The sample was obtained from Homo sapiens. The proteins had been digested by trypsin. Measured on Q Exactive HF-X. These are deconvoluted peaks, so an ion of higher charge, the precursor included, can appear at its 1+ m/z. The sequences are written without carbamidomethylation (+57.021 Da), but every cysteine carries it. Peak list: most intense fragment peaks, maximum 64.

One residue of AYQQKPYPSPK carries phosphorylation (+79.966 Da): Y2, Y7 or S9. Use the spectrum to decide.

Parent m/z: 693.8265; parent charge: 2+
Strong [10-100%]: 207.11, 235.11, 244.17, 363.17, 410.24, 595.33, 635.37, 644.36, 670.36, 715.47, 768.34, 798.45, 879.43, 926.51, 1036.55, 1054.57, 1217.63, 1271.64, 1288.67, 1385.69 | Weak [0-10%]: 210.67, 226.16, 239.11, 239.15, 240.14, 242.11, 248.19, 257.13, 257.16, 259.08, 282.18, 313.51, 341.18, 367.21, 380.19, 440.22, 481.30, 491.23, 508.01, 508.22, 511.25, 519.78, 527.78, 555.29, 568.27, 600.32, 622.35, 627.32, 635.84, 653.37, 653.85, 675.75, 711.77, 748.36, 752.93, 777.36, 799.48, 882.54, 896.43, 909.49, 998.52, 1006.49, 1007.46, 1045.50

S9 bears the modification, and the peptide is AYQQKPYPS[Phospho]PK. Modification at S9 explains b7^2 at 440.22, y4 at 508.22 and b7 at 879.43; modification at Y7 does not. The observation of b2 at 235.11, y6 at 768.34 and b7 at 879.43 is consistent with S9 and inconsistent with Y2.

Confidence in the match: almost certain, 99%
Peak annotations: 670.36 y6-H3PO4; 410.24 y4-H3PO4; 207.11 a2; 1217.63 y10-H3PO4; 879.43 b7; 768.34 y6; 926.51 y8-H3PO4; 244.17 y2; 798.45 y7-H3PO4; 1054.57 y9-H3PO4; 235.11 b2; 363.17 b3; 1007.46 y8-NH3; 257.13 int(QQ); 440.22 b7^2; 508.22 y4; 491.23 b4; 1045.50 b9-H3PO4; 896.43 y7; 527.78 y9-H3PO4^2; 257.16 int(QK); 1006.49 y8-H2O; 226.16 y2-H2O; 568.27 y9-NH3^2